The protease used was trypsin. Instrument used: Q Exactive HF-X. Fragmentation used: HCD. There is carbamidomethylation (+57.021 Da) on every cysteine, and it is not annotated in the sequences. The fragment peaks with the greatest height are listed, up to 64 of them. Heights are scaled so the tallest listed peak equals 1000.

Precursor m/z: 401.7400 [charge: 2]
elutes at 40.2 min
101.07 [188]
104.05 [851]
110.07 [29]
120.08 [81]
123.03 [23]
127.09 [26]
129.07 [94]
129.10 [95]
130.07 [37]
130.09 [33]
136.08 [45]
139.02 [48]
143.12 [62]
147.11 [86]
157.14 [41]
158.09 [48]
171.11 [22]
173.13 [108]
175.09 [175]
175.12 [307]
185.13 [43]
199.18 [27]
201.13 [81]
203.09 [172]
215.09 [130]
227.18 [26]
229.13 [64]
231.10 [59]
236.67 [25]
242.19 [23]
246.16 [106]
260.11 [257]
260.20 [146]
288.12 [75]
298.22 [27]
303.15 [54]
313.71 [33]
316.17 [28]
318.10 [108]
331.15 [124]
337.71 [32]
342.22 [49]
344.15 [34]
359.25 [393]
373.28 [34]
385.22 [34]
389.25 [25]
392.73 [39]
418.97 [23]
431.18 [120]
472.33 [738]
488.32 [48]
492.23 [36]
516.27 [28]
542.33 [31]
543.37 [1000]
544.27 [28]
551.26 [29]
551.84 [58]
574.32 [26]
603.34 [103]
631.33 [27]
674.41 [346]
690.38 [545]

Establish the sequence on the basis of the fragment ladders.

Precursor neutral mass is 801.465 Da (m/z 401.7400, charge state 2+).

y-ion ladder, read starting at the C-terminus, from H2O plus a proton (19.018):
y1 175.12: +156.10 = R
y2 246.16: +71.04 = A
y3 359.25: +113.09 = L/I
y4 472.33: +113.08 = L/I
y5 543.37: +71.04 = A
y6 674.41: +131.04 = M
Last y ion to MH+: 128.06 = possibly Q, or A + G (order not shown)

b ladder as read from the N-terminus, with a proton (1.007) as the base:
b? 129.07: +128.06 = possibly Q, or A + G (order not shown)
b? 260.11: +131.04 = M
b? 331.15: +71.04 = A

Combined: [128.06 Da]MALLAR. These steps give only the mass of each gap. Leu and Ile weigh the same, so both are written L.

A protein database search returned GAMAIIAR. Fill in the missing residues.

128.06 Da is GA, whose residues add up to 128.059.
Whole peptide: calculated 801.453 Da, measured 801.465.

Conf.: 99%
Fragment assignments: a(2) at 101.07, imm. M at 104.05, b(2) at 129.07, internal AI-CO at 157.14, y(1)-NH3 at 158.09, internal AM-CO at 175.09, y(1) at 175.12, internal AI at 185.13, internal II-CO at 199.18, internal AM at 203.09, internal II at 227.18, y(2)-NH3 at 229.13, y(4)++ at 236.67, y(2) at 246.16, b(3) at 260.11, internal AII at 298.22, a(4) at 303.15, internal MAI at 316.17, b(4) at 331.15, y(6)++ at 337.71, y(3)-NH3 at 342.22, y(3) at 359.25, parent-H2O++ at 392.73, y(4) at 472.33, y(5) at 543.37, y(6) at 674.41
Another precursor seems to contribute: ISDDILK, 2+, precursor 402.24. Ions: y(1) at 147.11, b(2) at 201.13, y(2) at 260.20, y(3) at 373.28, b(4) at 431.18, y(4) at 488.32, b(5) at 544.27, y(5) at 603.34, y(6) at 690.38